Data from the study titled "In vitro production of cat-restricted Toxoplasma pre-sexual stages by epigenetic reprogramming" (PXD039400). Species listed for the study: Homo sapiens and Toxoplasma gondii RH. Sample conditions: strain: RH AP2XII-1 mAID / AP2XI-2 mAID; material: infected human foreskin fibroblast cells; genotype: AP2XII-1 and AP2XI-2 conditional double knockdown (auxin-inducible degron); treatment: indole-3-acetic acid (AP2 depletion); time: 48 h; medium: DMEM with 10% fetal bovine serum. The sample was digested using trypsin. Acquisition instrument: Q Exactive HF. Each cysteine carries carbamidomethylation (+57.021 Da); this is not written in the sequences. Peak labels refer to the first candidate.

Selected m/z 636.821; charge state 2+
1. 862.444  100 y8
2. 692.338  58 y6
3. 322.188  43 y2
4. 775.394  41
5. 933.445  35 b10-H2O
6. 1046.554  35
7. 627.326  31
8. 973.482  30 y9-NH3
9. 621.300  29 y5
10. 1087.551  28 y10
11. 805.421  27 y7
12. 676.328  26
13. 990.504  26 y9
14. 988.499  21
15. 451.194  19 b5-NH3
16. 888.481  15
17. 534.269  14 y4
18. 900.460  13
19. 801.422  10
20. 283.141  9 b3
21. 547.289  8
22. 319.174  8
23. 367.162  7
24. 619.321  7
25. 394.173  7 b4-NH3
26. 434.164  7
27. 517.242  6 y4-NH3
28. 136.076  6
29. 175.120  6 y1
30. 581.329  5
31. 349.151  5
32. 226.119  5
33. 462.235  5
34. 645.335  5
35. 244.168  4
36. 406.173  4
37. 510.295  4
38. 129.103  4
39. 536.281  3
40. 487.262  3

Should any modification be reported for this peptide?
None.

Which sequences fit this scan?
- QGPQGLASPDFR (0.99)
Probably mixed in: QPGTLVEIDSGR (2+), giving 226.119 (b2), 319.174 (y3), 547.289 (y5), 676.328 (y6), 775.394 (y7), 888.481 (y8), 1046.554 (y10)